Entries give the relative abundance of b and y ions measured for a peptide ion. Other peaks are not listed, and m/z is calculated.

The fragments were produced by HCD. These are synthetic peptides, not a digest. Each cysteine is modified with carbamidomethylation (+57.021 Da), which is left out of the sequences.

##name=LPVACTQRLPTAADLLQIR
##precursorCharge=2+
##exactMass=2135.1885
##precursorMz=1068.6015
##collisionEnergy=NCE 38
# ProductMz, rel_int, annotation
175.119, 58.01, y1
211.144, 23.00, b2
288.203, 12.00, y2
310.213, 14.00, b3
381.250, 11.00, b4
416.262, 4.00, y3
529.346, 3.00, y4
541.280, 4.00, b5
642.430, 100.00, y5
747.890, 37.99, b14++
804.432, 11.00, b15++
860.974, 3.00, b16++
899.531, 5.00, y8
913.999, 4.00, y16++
926.488, 24.00, b8
1012.060, 4.00, y18++
1039.572, 9.00, b9
1097.631, 56.01, y10
1210.715, 23.00, y11
1494.773, 37.01, b14
//

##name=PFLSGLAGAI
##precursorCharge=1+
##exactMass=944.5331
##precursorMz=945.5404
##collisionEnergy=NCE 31
# ProductMz, rel_int, annotation
245.128, 100.00, b2
331.198, 8.00, y4
358.213, 66.02, b3
445.245, 33.01, b4
501.303, 9.00, y6
502.266, 74.02, b5
588.335, 7.00, y7
615.350, 62.99, b6
686.387, 34.01, b7
743.409, 21.00, b8
814.446, 33.01, b9
//

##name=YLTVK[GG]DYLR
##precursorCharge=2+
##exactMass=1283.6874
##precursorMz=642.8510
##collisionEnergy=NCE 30
# ProductMz, rel_int, annotation
175.119, 10.00, y1
277.155, 30.00, b2
288.203, 4.00, y2
378.202, 11.00, b3
404.719, 6.00, y5++
451.266, 12.00, y3
454.253, 10.00, y6++
504.777, 25.00, y7++
561.319, 6.00, y8++
566.293, 21.00, y4
808.431, 52.98, y5
907.500, 29.00, y6
1008.547, 100.00, y7
1121.631, 5.00, y8
//

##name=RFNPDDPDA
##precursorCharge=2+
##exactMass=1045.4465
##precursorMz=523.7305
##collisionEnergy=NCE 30
# ProductMz, rel_int, annotation
205.082, 4.00, y2
302.135, 46.00, y3
304.177, 4.00, b2
315.653, 3.00, b5++
373.167, 2.00, b6++
417.162, 5.00, y4
418.220, 37.01, b3
421.693, 3.00, b7++
629.241, 5.00, y6
630.299, 17.00, b5
745.326, 100.00, b6
842.379, 2.00, b7
957.406, 10.00, b8
//

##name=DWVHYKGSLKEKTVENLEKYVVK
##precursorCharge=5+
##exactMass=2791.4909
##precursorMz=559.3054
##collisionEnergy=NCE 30
# ProductMz, rel_int, annotation
147.113, 75.00, y1
173.128, 10.00, y3++
246.181, 25.00, y2
302.114, 100.00, b2
318.708, 15.00, y5++
345.250, 10.00, y3
439.771, 10.00, y7++
491.261, 20.00, b12+++
496.792, 15.00, y8++
508.313, 30.00, y4
526.963, 5.00, y13+++
538.241, 10.00, b4
561.314, 20.00, y9++
607.819, 10.00, b10++
610.848, 15.00, y10++
636.408, 35.01, y5
638.995, 20.00, b16+++
655.374, 70.02, y17+++
661.372, 45.00, y11++
698.072, 25.00, y18+++
725.419, 15.00, y12++
752.426, 50.00, y19+++
765.451, 25.00, y6
789.940, 25.00, y13++
798.113, 20.00, y20+++
816.757, 10.00, b20+++
//

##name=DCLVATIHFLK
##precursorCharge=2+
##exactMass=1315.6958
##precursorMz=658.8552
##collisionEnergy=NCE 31
# ProductMz, rel_int, annotation
147.113, 8.00, y1
260.197, 5.00, y2
276.065, 100.00, b2
389.149, 58.01, b3
407.265, 11.00, y3
415.250, 1.00, y7++
464.784, 2.00, y8++
488.217, 12.00, b4
521.326, 4.00, y9++
544.324, 24.00, y4
559.254, 2.00, b5
601.342, 3.00, y10++
657.408, 11.00, y5
660.302, 2.00, b6
758.456, 27.00, y6
829.493, 89.01, y7
910.445, 2.00, b8
928.561, 66.99, y8
1041.646, 34.01, y9
1057.514, 3.00, b9
1170.598, 2.00, b10
//

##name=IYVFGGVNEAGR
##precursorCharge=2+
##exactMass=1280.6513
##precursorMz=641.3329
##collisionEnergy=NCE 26
# ProductMz, rel_int, annotation
232.140, 2.00, y2
277.155, 87.99, b2
303.178, 4.00, y3
376.223, 35.01, b3
432.220, 2.00, y4
453.725, 9.00, y9++
503.259, 16.00, y10++
523.292, 2.00, b4
546.263, 12.00, y5
580.313, 2.00, b5
584.791, 6.00, y11++
637.334, 1.00, b6
645.331, 4.00, y6
702.353, 18.99, y7
736.403, 2.00, b7
759.374, 70.02, y8
906.443, 100.00, y9
1005.511, 66.02, y10
1168.575, 7.00, y11
//

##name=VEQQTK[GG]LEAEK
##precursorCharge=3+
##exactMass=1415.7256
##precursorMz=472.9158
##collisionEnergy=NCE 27
# ProductMz, rel_int, annotation
147.113, 18.01, y1
229.118, 48.00, b2
276.155, 12.00, y2
295.163, 2.00, y5++
347.193, 32.01, y3
357.177, 12.00, b3
414.714, 3.00, b6++
416.232, 12.00, y6++
466.756, 25.00, y7++
476.235, 50.00, y4
485.235, 8.00, b4
530.785, 5.00, y8++
589.319, 100.00, y5
594.815, 20.00, y9++
659.336, 35.01, y10++
828.421, 3.00, b6
831.457, 17.00, y6
932.505, 22.00, y7
1060.563, 11.00, y8
//

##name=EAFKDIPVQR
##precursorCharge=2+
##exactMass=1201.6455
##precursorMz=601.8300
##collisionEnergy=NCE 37
# ProductMz, rel_int, annotation
175.119, 28.00, y1
201.087, 21.00, b2
303.178, 5.00, y2
348.155, 2.00, b3
402.246, 5.00, y3
428.256, 12.00, y7++
499.299, 100.00, y4
501.790, 4.00, y8++
537.309, 2.00, y9++
591.277, 10.00, b5
612.383, 81.98, y5
704.361, 4.00, b6
727.410, 95.02, y6
855.505, 32.01, y7
1002.573, 13.00, y8
1073.610, 1.00, y9
//